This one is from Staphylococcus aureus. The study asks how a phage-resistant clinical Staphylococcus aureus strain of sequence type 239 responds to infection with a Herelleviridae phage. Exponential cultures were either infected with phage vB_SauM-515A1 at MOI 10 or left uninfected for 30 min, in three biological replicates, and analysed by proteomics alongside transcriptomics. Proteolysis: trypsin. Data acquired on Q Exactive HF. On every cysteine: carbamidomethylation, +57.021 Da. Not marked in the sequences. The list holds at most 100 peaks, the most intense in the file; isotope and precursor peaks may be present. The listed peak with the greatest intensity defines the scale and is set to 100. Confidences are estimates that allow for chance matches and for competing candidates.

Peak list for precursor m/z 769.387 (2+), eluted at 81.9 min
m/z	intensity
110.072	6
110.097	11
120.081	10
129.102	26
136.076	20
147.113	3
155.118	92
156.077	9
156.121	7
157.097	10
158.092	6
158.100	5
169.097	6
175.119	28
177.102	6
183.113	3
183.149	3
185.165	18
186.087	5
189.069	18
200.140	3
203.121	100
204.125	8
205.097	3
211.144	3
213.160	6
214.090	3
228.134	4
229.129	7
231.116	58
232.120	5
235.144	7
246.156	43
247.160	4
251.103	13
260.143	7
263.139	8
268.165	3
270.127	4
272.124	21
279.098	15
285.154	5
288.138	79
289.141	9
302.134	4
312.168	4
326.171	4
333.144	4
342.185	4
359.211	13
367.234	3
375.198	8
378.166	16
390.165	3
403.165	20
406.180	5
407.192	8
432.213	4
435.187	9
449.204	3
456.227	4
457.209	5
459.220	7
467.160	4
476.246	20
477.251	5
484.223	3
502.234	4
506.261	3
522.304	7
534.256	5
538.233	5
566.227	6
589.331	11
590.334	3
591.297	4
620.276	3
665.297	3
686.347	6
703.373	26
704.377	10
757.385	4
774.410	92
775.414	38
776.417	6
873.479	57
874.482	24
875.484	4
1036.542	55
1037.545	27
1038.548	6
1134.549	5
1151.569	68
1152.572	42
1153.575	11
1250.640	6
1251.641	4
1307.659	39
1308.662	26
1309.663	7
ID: VMGVDYVANITEAR
Confidence: 99%
Mods: none; Molecular formula: C66H108N18O22S; Monoisotopic mass: 1536.7606 Da; Share of listed intensity explained: 80%; Cleavages seen: 12 of 13; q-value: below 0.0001; Measured neutral mass: 1536.759 Da
What each peak is:
m/z 203.12: a2
m/z 774.41: y7
m/z 288.14: b3
m/z 1151.57: y10
m/z 231.12: b2
m/z 873.48: y8
m/z 1036.54: y9
m/z 246.16: y2
m/z 1152.57: y10+i
m/z 1307.66: y12
m/z 775.41: y7+i
m/z 175.12: y1
m/z 1037.55: y9+i
m/z 129.10: int(GV-CO)
m/z 703.37: y6
m/z 1308.66: y12+i
m/z 874.48: y8+i
m/z 272.12: int(GVD)
m/z 403.17: int(MGVD)
m/z 136.08: Y immonium
m/z 476.25: y4
m/z 189.07: int(MG)
m/z 378.17: int(VDY)
m/z 279.10: int(DY)
m/z 251.10: int(DY-CO)
m/z 589.33: y5
m/z 1153.58: y10+2i
m/z 704.38: y6+i
m/z 157.10: int(GV)
m/z 435.19: int(GVDY)
m/z 289.14: b3+i
m/z 204.13: a2+i
m/z 263.14: int(YV)
m/z 375.20: y3
m/z 260.14: a3
m/z 229.13: y2-NH3
m/z 235.14: int(YV-CO)
m/z 1309.66: y12+2i
m/z 459.22: y4-NH3
m/z 776.42: y7+2i
m/z 1250.64: y11
m/z 1038.55: y9+2i
m/z 158.09: y1-NH3
m/z 686.35: y6-NH3
m/z 186.09: int(AN)
m/z 232.12: b2+i
m/z 1134.55: y10-NH3
m/z 477.25: y4+i
m/z 285.15: int(VAN)
m/z 1251.64: y11+i
m/z 302.13: int(TEA)
m/z 228.13: int(NI)
m/z 247.16: y2+i
m/z 875.48: y8+2i
m/z 757.39: y7-NH3
m/z 502.23: b5
m/z 270.13: b3-H2O
m/z 449.20: int(DYVA)
m/z 200.14: int(NI-CO)
m/z 665.30: b6
m/z 590.33: y5+i
m/z 484.22: b5-H2O